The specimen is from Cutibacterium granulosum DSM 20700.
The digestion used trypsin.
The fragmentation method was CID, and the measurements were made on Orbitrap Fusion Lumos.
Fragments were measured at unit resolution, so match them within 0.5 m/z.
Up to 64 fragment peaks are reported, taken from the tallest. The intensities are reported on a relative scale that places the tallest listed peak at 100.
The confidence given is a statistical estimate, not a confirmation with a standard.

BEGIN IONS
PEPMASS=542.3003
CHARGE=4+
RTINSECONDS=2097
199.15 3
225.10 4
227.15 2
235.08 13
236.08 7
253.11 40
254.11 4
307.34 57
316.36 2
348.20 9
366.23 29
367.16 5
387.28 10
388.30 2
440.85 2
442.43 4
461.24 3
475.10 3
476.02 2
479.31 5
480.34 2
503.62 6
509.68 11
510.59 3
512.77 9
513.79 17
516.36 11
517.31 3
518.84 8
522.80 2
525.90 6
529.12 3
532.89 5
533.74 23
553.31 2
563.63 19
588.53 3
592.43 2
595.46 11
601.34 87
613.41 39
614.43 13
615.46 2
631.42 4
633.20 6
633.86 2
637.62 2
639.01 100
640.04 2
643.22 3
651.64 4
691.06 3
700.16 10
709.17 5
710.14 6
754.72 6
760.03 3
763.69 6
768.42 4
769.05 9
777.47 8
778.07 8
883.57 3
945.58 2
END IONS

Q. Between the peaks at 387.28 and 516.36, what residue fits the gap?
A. A difference of 129.08 is observed; it matches glutamate (E), residue mass 129.04.

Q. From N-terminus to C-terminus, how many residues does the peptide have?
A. 18 residues.

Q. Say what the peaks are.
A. y3 +VIR at 387.28, y4 +E at 516.36, y5 +P at 613.41, y5^2+ at 307.34, y9^2+ at 532.89, y14^3+ at 563.63, y15^3+ +I at 601.34, y16^3+ +I at 639.01, b2 +DH at 253.11, b3 +I at 366.23, b4 +I at 479.31, b5 +L at 592.43, b13^2+ at 777.47, b13^3+ at 518.84, b2-18 at 235.08, b3-18 at 348.20, b4-18 at 461.24, a2 at 225.10, b3 iso1 at 367.16, y3 iso1 at 388.30, y4 iso1 at 517.31, y5 iso1 at 614.43

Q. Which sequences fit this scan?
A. DHIILRPQEISNHPEVIR - firm, 99%

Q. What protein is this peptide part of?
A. Acetyl-CoA hydrolase (L860_06380, A0A9X5R3K9), residues 335 to 352 (other genes whose proteins hold it: 1).